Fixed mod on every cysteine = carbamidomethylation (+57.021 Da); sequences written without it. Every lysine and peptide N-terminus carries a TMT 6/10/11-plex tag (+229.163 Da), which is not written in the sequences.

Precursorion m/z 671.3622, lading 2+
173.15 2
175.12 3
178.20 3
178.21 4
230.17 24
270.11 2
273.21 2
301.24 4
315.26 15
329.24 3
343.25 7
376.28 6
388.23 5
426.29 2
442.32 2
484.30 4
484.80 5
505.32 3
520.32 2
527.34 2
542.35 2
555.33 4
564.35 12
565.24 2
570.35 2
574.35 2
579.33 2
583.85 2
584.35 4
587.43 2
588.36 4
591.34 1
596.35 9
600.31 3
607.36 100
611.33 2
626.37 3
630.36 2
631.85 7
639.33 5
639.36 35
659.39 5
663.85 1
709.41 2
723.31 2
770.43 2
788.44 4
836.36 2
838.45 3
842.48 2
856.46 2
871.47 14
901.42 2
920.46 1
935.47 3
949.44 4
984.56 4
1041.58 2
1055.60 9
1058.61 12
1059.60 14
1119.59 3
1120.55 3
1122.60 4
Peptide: IM[Oxidation]EAM[Oxidation]EK
Confidence in the match: 90%
Modified residues: oxidation on M2 and oxidation on M5 | Monoisotopic mass: 1340.7086 Da | Backbone bonds with an ion: 3 of 6 | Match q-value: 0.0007 | Protein match: Peptidyl-prolyl cis-trans isomerase NIMA-interacting 4 (Pin4, Q9CWW6) | Neutral mass: 1340.710 Da
Annotated peaks:
376.28 → y1
505.32 → y2
343.25 → b1
588.36 → y3-CH4SO
659.39 → y4-CH4SO
788.44 → y5-CH4SO
935.47 → y6-CH4SO
426.29 → b2-CH4SO
555.33 → b3-CH4SO
626.37 → b4-CH4SO
315.26 → a1
591.34 → a3
639.36 → precursor-CH4SO++
230.17 → whole tag

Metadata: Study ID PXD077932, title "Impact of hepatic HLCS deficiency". Sample origin: Mus musculus. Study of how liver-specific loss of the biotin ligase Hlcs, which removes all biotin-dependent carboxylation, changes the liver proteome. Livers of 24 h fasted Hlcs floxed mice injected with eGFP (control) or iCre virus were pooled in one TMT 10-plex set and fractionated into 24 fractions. The digest was prepared with trypsin. The spectra come from Orbitrap Fusion Lumos, and fragmentation was by HCD.